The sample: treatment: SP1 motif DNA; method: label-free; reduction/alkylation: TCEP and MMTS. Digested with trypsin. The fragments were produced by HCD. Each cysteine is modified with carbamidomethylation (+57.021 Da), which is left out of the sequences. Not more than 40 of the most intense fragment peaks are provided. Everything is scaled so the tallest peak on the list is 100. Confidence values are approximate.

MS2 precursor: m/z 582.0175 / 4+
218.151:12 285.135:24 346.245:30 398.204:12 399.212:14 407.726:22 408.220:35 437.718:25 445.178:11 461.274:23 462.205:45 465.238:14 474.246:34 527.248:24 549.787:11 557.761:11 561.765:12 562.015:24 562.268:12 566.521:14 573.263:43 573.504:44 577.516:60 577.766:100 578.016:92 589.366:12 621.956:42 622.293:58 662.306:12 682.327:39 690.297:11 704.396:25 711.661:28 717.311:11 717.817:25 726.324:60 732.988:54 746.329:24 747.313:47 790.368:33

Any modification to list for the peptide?
Yes. Modification entry: oxidation on M2.

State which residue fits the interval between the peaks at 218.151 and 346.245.
The match is lysine (K): gap 128.094, residue mass 128.095.

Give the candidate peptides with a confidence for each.
KM(ox)ADFHKEEMDDQDKDKAK
Confidence: near certain, 99%

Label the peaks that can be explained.
y2 at 218.151 | int(FH) at 285.135 | y3 at 346.245 | b4-CH4SO at 398.204 | y7-H2O^2 at 407.726 | y7-NH3^2 at 408.220 | b7^2 at 437.718 | b4-NH3 at 445.178 | y4 at 461.274 | b4 at 462.205 | y8-H2O^2 at 465.238 | y8^2 at 474.246 | y13^3 at 527.248 | b9-H2O^2 at 557.761 | parent-H2O^4 at 577.516 | parent-NH3^4 at 577.766 | parent-NH3^4+i at 578.016 | y5 at 589.366 | y15^3 at 621.956 | y15^3+i at 622.293 | y6 at 704.396 | y12-H2O^2 at 717.311 | y12-NH3^2 at 717.817 | y12^2 at 726.324 | y18^3 at 732.988 | b6 at 746.329 | b12^2 at 747.313 | y13^2 at 790.368

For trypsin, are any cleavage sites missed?
Total missed: 4 (after K1, K7, K15 and K17).

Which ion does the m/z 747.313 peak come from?
The ion b12^2 gives the peak at m/z 747.313; it corresponds to the first 12 residues (KMADFHKEEMDD), charge 2+.

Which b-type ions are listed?
b4, b6, b7 and b12.